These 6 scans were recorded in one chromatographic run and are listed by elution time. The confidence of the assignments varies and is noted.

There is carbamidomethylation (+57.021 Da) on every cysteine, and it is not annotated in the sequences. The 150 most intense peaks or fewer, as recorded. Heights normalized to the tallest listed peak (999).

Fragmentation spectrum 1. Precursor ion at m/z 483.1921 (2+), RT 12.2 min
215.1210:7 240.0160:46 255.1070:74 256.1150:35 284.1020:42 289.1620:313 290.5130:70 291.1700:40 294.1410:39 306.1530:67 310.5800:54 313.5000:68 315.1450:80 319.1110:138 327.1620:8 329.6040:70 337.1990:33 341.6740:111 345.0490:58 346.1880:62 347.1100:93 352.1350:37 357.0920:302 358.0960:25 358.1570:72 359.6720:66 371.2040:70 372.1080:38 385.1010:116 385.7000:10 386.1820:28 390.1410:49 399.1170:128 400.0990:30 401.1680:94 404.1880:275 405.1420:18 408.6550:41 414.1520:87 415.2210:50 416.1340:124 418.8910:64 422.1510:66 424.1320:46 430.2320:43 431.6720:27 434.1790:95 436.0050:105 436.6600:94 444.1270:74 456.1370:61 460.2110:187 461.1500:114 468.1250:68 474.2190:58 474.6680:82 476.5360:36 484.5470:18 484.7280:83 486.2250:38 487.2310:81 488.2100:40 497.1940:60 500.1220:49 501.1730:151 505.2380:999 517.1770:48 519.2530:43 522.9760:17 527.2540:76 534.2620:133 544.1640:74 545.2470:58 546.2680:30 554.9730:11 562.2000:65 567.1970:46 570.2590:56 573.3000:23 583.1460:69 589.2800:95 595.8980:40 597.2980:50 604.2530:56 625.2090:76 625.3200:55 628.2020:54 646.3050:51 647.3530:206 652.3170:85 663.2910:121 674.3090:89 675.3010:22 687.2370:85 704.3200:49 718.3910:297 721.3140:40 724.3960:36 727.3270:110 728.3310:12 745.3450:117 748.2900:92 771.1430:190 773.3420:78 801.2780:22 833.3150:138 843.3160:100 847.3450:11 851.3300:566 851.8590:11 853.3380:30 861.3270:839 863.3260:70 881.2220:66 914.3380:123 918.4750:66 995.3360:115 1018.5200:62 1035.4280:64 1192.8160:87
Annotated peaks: no ion series assigned
Top hit: not identified
Neutral mass: 964.370 Da

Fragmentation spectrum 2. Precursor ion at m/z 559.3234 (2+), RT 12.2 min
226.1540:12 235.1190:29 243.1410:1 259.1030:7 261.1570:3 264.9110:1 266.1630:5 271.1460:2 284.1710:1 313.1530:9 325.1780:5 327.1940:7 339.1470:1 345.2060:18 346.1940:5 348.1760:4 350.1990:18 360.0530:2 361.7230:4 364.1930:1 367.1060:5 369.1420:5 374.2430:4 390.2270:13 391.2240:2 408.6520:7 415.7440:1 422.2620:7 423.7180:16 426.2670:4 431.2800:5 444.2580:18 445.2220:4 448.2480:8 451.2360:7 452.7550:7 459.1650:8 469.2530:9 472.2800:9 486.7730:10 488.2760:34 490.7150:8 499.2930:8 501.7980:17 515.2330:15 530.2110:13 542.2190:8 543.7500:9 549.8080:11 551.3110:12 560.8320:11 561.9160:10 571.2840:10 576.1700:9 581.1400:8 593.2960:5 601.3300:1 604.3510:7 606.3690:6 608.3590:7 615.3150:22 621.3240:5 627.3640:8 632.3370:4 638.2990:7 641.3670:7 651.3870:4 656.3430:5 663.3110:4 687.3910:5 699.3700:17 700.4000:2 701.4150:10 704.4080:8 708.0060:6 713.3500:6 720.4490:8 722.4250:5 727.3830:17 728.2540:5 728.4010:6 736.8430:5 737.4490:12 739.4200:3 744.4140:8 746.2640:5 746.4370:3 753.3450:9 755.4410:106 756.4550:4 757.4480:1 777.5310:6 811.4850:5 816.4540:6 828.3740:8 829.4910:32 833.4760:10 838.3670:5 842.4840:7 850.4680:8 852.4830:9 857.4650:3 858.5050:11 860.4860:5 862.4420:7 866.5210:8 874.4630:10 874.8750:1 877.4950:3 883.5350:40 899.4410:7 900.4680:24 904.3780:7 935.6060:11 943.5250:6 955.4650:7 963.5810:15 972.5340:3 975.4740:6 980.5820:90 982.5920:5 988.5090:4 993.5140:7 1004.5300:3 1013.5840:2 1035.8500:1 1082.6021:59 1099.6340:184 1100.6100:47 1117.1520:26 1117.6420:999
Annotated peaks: 261.1570 (y2 +NK), 374.2430 (y3 +I), 755.4410 (y7), 883.5350 (y8 +K), 980.5820 (y9 +P), 235.1190 (b2 +HP), 744.4140 (b7), 641.3670 (y6-NH3), 345.2060 (b3-H2O), 727.3830 (b7-NH3), 1117.6420 (precursor)
Top hit: HPKPGININK
Conf.: strong
Cleavages seen: 5 of 9 | Protein: Uncharacterized protein (Fjoh_2059, A5FI83) | Taxon: Flavobacterium johnsoniae | Neutral mass: 1116.632 Da

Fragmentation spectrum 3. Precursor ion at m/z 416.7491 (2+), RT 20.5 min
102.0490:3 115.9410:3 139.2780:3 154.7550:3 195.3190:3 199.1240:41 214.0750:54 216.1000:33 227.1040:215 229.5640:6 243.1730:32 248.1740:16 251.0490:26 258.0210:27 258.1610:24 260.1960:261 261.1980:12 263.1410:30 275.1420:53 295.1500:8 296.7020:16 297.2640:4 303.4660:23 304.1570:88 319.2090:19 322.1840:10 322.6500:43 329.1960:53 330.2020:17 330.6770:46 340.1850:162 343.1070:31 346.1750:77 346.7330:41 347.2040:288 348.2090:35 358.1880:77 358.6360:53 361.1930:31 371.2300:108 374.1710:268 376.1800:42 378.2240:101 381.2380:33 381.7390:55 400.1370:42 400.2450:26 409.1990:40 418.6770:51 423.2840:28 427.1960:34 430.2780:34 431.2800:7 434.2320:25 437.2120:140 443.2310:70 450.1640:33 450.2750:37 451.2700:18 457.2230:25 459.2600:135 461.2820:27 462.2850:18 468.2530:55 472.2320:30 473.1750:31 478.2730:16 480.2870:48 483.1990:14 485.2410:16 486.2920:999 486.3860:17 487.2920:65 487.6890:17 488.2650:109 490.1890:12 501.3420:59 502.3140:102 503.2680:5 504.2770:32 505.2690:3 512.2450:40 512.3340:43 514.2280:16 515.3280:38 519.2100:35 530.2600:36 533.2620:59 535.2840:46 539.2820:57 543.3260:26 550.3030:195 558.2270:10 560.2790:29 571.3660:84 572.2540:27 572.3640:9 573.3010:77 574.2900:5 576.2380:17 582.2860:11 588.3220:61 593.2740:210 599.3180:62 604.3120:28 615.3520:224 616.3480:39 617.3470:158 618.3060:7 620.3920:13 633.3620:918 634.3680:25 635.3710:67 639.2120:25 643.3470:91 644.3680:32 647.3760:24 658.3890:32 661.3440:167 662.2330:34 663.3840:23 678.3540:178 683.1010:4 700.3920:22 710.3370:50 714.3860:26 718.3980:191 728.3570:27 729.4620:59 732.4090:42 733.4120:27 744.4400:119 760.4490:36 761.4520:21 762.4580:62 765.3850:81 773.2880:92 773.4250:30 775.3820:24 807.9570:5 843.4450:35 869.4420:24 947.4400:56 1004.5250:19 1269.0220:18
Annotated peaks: 260.1960 (y2 +IK), 486.2920 (y4 +PE), 633.3620 (y5 +F), 381.2380 (y6++ +K), 347.2040 (b3 +AKF), 573.3010 (b5 +PE), 243.1730 (y2-NH3), 371.2300 (y3-H2O), 615.3520 (y5-H2O), 744.4400 (y6-NH3), 329.1960 (b3-H2O), 319.2090 (a3), 340.1850 (internal PEI), 374.1710 (internal FPE), 261.1980 (y2 M+1), 330.2020 (b3-H2O M+1), 348.2090 (b3 M+1), 487.2920 (y4 M+1), 634.3680 (y5 M+1)
Top hit: AKFPEIK
Conf.: very weak
Neutral mass: 831.484 Da

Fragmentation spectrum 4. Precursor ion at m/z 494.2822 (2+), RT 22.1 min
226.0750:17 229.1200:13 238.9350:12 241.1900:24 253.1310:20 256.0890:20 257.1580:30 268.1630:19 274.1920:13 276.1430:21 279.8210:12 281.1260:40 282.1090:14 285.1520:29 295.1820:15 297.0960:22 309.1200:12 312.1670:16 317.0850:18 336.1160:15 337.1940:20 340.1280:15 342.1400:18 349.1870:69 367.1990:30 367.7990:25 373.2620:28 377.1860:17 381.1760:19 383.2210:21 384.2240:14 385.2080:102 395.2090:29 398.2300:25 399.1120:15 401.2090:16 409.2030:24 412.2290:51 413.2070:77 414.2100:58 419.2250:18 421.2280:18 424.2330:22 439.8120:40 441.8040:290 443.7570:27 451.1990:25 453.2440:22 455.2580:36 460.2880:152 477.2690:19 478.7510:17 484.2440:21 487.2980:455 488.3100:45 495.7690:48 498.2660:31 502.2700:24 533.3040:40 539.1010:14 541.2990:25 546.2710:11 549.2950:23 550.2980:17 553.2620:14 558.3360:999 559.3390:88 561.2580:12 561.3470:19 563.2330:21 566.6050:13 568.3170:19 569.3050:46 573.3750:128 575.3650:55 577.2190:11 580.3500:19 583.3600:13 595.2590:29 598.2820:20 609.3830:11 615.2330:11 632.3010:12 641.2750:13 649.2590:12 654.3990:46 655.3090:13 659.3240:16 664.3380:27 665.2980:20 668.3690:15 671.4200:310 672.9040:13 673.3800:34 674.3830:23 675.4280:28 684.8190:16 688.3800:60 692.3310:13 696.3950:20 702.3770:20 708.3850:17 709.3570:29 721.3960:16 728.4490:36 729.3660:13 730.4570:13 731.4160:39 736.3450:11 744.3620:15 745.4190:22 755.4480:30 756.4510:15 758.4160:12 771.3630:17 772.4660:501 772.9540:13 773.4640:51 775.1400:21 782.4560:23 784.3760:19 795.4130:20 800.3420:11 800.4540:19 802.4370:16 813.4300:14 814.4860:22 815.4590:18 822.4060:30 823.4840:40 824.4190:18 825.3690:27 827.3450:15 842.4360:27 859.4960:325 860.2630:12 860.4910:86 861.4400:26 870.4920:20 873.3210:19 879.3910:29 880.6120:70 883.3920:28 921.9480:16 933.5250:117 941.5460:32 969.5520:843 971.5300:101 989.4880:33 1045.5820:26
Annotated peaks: no ion series assigned
Top hit: no reliable match
Neutral mass: 986.550 Da

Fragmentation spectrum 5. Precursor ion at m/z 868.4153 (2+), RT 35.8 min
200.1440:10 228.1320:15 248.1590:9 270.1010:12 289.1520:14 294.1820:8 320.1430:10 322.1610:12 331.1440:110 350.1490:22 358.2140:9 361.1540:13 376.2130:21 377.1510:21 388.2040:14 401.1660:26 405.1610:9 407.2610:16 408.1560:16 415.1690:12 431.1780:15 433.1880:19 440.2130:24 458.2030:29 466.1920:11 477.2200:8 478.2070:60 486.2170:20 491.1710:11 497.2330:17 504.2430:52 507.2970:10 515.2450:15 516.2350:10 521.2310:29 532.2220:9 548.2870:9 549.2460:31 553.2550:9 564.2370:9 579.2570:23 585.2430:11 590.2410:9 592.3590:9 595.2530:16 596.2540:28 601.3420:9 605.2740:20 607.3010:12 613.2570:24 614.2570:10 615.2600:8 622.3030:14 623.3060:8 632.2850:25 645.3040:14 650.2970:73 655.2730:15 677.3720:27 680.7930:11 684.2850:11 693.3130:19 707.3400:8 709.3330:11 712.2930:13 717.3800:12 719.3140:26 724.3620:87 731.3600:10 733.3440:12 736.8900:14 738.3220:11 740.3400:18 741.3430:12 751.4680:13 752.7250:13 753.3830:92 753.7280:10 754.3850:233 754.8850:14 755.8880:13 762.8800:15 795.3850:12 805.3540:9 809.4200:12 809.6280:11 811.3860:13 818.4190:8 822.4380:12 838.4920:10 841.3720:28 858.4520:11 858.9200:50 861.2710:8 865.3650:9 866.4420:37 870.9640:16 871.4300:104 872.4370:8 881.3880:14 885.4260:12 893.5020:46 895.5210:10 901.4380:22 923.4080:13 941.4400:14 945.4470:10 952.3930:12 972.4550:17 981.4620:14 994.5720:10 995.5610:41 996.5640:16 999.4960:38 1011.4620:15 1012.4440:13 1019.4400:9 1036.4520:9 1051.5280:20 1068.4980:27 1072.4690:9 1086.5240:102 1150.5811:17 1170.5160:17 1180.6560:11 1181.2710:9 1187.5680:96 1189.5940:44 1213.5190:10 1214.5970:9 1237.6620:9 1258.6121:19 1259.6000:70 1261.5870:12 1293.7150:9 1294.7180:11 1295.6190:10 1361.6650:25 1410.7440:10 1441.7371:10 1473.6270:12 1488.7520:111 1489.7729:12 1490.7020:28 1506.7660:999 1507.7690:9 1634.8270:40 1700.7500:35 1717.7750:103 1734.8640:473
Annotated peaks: no ion series assigned
Top hit: not identified
Neutral mass: 1734.816 Da

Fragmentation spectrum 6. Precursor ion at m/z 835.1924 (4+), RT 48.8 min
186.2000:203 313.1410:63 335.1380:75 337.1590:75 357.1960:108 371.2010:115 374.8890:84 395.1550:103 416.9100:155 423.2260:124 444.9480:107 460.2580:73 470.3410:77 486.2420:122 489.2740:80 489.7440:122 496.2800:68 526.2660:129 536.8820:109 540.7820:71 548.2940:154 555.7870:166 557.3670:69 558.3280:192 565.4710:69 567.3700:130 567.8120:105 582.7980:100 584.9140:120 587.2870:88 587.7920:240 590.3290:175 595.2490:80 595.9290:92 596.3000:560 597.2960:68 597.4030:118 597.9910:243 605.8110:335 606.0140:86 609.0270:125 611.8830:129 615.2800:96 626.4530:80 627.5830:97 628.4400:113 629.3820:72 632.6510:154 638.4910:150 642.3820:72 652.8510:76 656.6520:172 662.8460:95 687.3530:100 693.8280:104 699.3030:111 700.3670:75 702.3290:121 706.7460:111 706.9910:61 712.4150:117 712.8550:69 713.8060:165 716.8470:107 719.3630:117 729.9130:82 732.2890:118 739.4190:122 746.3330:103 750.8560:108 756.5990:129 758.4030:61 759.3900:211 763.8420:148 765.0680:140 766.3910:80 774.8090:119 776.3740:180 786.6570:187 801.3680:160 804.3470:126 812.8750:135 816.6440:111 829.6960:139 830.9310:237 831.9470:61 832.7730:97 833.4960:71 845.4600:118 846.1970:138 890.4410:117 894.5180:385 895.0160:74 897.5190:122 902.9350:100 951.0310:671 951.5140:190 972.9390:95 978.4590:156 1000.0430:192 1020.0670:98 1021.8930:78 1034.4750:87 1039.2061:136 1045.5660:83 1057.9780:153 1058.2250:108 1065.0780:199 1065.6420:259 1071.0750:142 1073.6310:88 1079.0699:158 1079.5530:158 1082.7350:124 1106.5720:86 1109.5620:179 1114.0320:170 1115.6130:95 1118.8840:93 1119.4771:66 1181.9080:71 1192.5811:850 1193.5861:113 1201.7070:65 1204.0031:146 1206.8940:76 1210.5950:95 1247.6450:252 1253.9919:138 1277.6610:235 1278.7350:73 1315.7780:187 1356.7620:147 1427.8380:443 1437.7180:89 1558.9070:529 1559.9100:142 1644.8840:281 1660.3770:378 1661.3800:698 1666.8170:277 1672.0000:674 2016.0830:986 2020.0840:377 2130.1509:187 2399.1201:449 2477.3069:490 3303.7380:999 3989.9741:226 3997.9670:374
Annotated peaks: no ion series assigned
Top hit: none found
Neutral mass: 3336.740 Da

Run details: Taxonomy: Flavobacterium johnsoniae. The peptides result from digestion with trypsin. What were the spectra measured on? timsTOF Pro.